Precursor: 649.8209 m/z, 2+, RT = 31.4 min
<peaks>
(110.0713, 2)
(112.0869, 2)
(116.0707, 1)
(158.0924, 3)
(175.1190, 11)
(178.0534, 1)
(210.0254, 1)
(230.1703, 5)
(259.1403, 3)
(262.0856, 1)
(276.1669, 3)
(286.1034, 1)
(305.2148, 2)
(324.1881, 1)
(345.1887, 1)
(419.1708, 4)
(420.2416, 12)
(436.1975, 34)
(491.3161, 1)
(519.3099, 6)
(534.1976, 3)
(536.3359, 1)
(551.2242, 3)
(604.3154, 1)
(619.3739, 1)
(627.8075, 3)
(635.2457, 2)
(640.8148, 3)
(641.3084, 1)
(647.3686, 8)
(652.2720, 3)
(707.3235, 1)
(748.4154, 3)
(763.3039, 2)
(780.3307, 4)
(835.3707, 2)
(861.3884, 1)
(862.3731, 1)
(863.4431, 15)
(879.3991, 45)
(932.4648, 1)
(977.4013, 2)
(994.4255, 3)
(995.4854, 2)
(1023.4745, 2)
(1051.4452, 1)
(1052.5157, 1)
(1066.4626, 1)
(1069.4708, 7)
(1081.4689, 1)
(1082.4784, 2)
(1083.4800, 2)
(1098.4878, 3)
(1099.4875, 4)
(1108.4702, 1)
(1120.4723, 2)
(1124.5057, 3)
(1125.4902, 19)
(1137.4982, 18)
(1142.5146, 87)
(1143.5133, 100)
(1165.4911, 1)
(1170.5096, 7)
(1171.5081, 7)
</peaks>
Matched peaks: 175.12 -> y1+ | 276.17 -> y2+ | 436.20 -> y3+ | 551.22 -> y4+ | 652.27 -> y5+ | 780.33 -> y6+ | 879.40 -> y7+ | 420.24 -> b1+ | 519.31 -> b2+ | 647.37 -> b3+ | 748.42 -> b4+ | 863.44 -> b5+ | 1023.47 -> b6+ | 158.09 -> y1-NH3+ | 259.14 -> y2-NH3+ | 419.17 -> y3-NH3+ | 534.20 -> y4-NH3+ | 635.25 -> y5-NH3+ | 763.30 -> y6-NH3+ | 861.39 -> y7-H2O+ | 862.37 -> y7-NH3+ | 491.32 -> a2+ | 619.37 -> a3+ | 995.49 -> a6+ | 640.81 -> prec-H2O++ | 641.31 -> prec-NH3++ | 112.09 -> imm. R-NH3 | 305.21 -> tag ion
Ranking:
1. (+304.21)-DVQTDC(+57.02)TR | 99%
Modified residues: a TMTpro tag on the N-terminus and carbamidomethylation on C6
Calculated mass: 1297.6257 Da
Mass error: +1.2 ppm
Share of listed intensity explained: 38%
Bond coverage: 7 of 7
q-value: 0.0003
Protein's organism: Mus musculus
Order not fixed by the main ion series: none

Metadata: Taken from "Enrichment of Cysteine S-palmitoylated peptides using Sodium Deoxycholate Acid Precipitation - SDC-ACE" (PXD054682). Organisms in this study: Acyrthosiphon pisum and Mus musculus. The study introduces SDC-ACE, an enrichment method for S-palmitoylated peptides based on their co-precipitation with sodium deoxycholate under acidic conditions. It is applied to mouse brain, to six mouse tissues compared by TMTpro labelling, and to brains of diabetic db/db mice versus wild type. The peptides come from proteins digested with trypsin. Fragmentation: HCD.